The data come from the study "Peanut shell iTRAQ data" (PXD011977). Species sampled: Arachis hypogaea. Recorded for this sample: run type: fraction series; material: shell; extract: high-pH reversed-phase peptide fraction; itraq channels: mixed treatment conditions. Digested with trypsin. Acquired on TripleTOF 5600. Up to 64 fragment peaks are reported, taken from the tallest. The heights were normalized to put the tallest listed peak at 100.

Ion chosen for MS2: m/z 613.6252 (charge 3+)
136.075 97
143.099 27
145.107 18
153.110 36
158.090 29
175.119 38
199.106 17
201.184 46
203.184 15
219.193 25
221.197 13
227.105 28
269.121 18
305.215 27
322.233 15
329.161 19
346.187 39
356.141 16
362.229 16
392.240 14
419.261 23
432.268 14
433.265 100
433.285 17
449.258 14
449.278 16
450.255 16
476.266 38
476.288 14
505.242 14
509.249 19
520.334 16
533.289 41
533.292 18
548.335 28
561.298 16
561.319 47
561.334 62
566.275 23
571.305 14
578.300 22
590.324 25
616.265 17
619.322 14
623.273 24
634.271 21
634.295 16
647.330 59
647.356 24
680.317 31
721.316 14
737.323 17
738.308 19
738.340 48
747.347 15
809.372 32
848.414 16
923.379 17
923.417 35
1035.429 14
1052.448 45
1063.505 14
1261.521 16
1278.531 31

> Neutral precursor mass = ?
It comes to 1837.854 Da, via (m/z − 1.00728) × 3.

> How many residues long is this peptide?
Residue count: 12.

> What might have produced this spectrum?
(+304.21)-QQPEENAC(+57.02)QFQR
Confidence: 0.99

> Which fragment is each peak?
175.119 -> y1; 578.300 -> y4; 738.340 -> y5; 809.372 -> y6; 923.417 -> y7; 1052.448 -> y8; 1278.531 -> y10; 433.265 -> b1; 561.334 -> b2; 158.090 -> y1-NH3; 721.316 -> y5-NH3; 1035.429 -> y8-NH3; 1261.521 -> y10-NH3; 305.215 -> whole tag

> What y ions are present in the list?
y1, y4, y5, y6, y7, y8 and y10.

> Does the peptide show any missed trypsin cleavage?
No site was missed.

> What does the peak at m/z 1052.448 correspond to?
Ion y8 is the peak at m/z 1052.448: the last 8 residues (ENACQFQR), charge 1+.